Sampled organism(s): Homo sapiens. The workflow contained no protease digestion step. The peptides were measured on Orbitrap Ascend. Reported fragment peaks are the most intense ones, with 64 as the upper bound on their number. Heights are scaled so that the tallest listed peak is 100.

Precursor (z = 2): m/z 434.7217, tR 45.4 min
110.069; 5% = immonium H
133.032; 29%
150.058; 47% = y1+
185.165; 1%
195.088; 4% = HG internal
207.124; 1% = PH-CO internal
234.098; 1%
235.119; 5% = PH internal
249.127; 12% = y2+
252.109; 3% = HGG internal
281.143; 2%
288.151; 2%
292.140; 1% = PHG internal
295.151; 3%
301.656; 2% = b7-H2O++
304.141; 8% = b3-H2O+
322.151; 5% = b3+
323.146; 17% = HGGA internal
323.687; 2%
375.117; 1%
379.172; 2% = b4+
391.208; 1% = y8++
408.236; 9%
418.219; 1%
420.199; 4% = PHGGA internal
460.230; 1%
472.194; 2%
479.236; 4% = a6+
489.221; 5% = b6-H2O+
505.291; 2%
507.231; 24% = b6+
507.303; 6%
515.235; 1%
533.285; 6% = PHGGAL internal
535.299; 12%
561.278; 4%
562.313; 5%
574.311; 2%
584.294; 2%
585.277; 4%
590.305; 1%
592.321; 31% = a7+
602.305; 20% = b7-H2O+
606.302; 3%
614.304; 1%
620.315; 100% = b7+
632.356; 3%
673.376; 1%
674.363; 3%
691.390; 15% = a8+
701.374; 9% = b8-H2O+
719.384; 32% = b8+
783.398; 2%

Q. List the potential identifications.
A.
  SPHGGALVM | almost certain, 99%

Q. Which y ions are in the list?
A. y1, y2 and y8.

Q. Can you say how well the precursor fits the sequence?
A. Since the calculated m/z is 434.7209, the error works out to +1.8 ppm.